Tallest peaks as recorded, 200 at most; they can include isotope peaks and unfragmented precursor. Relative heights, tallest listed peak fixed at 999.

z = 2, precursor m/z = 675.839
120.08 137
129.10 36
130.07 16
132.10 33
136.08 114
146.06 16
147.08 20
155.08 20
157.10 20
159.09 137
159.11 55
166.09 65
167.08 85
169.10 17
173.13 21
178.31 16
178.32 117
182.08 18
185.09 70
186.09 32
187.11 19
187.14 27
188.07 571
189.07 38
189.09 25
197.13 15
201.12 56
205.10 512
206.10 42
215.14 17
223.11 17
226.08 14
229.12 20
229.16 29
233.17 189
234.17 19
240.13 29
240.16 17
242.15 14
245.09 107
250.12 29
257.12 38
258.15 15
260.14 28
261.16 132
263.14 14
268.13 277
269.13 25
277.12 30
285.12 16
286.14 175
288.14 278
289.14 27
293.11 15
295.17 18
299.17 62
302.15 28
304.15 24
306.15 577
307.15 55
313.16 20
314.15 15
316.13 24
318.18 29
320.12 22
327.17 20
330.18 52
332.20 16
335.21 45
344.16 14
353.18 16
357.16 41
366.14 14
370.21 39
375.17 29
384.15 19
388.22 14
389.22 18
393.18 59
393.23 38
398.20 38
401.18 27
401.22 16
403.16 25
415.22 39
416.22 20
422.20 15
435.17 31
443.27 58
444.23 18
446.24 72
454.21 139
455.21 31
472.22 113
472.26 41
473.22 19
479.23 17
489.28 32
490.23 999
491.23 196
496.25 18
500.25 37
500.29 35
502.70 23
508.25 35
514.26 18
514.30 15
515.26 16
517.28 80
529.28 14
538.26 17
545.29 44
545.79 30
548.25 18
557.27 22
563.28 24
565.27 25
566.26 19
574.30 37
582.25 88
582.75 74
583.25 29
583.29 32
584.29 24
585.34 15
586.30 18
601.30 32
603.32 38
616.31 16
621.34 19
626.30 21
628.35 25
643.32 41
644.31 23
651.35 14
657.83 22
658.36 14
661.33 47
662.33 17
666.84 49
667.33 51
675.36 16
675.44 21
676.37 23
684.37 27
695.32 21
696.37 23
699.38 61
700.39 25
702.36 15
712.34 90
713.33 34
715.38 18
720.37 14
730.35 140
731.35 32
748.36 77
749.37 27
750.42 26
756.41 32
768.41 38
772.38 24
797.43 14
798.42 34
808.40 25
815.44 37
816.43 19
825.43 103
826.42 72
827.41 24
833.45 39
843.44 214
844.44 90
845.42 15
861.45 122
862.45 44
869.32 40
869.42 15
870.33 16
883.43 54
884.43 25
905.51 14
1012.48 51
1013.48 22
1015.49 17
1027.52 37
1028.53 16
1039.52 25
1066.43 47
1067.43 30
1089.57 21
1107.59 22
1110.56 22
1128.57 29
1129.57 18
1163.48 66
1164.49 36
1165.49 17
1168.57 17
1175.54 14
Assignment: FLGQAGSSIPSTW (confident)
Mods: none; Chemical formula: C62H91N15O19; Calculated mass: 1349.6616 Da; Explained intensity: 56%; From protein: 5'-3' exonuclease PLD3 (PLD3, Q8IV08); Protein's organism: Homo sapiens; Neutral mass: 1349.663 Da; Residues whose order the peaks leave open: F1-L2
Annotation:
| m/z | ion |
|---|---|
| 490.23 | y(4) |
| 306.15 | y(2) |
| 205.10 | y(1) |
| 288.14 | y(2)-18 |
| 268.13 | PST-18 internal |
| 843.44 | b(9)-18 |
| 491.23 | y(4) isotope |
| 233.17 | a(2) |
| 286.14 | PST internal |
| 730.35 | b(8)-18 |
| 159.09 | imm. W |
| 120.08 | imm. F |
| 261.16 | b(2) |
| 861.45 | b(9) |
| 472.22 | y(4)-18 |
| 844.44 | b(9)-18 isotope |
| 167.08 | PS-18 internal |
| 517.28 | b(5) |
| 748.36 | b(8) |
| 446.24 | b(4) |
| 185.09 | PS internal |
| 299.17 | LGQ internal |
| 393.18 | y(3) |
| 201.12 | SI internal |
| 307.15 | y(2) isotope |
| 667.33 | precursor-18^2 isotope |
| 666.84 | precursor-18^2 |
| 661.33 | b(7) |
| 862.45 | b(9) isotope |
| 206.10 | y(1) isotope |
| 643.32 | b(7)-18 |
| 833.45 | a(9) |
| 370.21 | LGQA internal |
| 257.12 | GQA internal |
| 603.32 | y(5) |
| 1027.52 | b(11)-18 |
| 500.25 | b(5)-17 |
| 574.30 | b(6) |
| 186.09 | GQ internal |
| 489.28 | a(5) |
| 731.35 | b(8)-18 isotope |
| 1128.57 | b(12)-18 |
| 375.17 | y(3)-18 |
| 318.18 | b(3) |
| 749.37 | b(8) isotope |
| 289.14 | y(2)-18 isotope |
| 189.09 | ST internal |
| 269.13 | PST-18 internal isotope |
| 644.31 | b(7)-17 |
| 557.27 | b(6)-17 |
| 173.13 | SI-28 internal |
| 157.10 | PS-28 internal |
| 234.17 | a(2) isotope |
| 473.22 | y(4)-18 isotope |
| 1129.57 | b(12)-18 isotope |
| 1015.49 | y(10)-18 |
| 662.33 | b(7) isotope |
| 1028.53 | b(11)-18 isotope |
| 314.15 | GQAG internal |
| 344.16 | QAGS internal |
| 720.37 | a(8) |

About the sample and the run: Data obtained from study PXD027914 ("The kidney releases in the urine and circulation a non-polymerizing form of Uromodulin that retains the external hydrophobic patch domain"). Sample origin: Homo sapiens. The sample: method: Orbitrap Fusion Lumos, chymotrypsin digest, EThcD. Proteolytic enzyme: chymotrypsin. Acquired with HCD fragmentation.